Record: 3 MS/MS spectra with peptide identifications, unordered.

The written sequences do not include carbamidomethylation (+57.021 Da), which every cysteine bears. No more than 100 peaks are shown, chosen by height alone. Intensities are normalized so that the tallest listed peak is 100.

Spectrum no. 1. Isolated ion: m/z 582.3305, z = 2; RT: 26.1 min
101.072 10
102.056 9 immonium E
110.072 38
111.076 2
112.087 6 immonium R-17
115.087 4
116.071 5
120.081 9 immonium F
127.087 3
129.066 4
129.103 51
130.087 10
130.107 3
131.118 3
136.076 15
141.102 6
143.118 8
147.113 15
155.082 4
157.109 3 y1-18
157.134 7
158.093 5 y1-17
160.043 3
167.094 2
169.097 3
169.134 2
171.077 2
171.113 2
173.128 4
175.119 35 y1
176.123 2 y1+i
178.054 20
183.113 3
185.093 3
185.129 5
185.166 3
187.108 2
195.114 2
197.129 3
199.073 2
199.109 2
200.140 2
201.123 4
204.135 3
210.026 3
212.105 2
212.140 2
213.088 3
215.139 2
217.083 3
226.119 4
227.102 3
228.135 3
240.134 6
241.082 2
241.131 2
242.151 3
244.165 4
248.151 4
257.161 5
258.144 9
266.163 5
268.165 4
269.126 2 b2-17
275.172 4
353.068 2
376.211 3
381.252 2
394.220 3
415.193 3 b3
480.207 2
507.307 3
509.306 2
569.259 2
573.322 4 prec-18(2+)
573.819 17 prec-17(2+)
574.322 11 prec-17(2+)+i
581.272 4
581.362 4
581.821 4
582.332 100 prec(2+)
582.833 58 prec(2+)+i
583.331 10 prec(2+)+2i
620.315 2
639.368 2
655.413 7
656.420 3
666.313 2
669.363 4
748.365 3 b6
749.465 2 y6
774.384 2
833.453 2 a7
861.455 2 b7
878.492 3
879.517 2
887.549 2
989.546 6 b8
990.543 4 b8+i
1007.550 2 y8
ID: REEFVSIKR
Certainty: 99%
Next best: none
Modifications: none

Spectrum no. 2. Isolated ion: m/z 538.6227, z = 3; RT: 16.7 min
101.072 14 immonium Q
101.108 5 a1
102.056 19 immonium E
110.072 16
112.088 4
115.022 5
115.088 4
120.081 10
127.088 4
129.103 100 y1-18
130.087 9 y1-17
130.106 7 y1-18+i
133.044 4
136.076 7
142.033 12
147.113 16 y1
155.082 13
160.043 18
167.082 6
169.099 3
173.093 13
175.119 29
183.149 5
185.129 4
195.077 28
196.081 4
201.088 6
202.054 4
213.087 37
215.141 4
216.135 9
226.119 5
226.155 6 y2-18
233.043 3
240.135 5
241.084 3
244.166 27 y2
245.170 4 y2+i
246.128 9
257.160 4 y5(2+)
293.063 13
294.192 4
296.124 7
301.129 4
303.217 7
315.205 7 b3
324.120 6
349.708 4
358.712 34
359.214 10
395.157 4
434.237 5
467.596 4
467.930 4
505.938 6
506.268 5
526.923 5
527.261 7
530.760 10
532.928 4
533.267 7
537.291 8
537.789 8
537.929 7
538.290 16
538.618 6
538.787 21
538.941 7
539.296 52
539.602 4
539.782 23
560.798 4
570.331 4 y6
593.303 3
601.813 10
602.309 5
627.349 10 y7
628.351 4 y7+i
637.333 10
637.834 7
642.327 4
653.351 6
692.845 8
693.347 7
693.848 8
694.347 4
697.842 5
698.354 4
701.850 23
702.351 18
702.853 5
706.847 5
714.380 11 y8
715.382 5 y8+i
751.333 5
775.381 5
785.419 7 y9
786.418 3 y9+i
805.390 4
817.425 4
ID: KVSKQEEASGGPTAPK
Certainty: 90%
Next best: none
Modifications: none

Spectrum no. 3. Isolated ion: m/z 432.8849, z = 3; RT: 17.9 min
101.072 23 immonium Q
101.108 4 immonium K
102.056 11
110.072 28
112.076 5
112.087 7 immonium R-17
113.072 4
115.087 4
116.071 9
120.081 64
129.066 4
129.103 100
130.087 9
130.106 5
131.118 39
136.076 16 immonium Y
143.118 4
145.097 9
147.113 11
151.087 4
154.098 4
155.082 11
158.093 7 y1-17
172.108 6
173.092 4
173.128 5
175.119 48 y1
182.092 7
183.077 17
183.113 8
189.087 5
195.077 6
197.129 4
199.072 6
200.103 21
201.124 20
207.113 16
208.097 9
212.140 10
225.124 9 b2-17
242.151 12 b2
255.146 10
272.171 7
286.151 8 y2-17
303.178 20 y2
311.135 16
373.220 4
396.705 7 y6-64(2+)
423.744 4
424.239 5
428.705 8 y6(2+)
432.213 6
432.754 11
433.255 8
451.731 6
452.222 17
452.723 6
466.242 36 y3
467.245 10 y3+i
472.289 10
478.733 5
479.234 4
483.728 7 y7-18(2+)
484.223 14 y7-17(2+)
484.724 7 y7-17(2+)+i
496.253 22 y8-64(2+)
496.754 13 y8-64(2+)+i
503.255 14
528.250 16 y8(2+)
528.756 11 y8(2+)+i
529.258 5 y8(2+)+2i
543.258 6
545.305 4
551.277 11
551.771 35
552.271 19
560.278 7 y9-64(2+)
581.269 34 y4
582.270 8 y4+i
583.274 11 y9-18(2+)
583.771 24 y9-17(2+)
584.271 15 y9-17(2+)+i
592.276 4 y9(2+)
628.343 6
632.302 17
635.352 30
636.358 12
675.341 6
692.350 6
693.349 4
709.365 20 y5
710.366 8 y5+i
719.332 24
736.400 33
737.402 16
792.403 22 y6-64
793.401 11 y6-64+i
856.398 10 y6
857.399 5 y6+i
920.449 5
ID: LQAQM[Oxidation]KDYQR
Certainty: 99%
Next best: none
Modifications: oxidation on M5

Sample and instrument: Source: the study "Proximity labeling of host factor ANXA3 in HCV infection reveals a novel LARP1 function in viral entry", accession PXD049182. Conditions of this sample: organism: Homo sapiens; hepatitis C virus; strain: Huh7.5; material: cell lysate streptavidin pull-down; extract: biotinylated proteins, streptavidin enrichment, in-gel trypsin digest. Digestion enzyme: trypsin. Data were collected with HCD fragmentation on Q Exactive.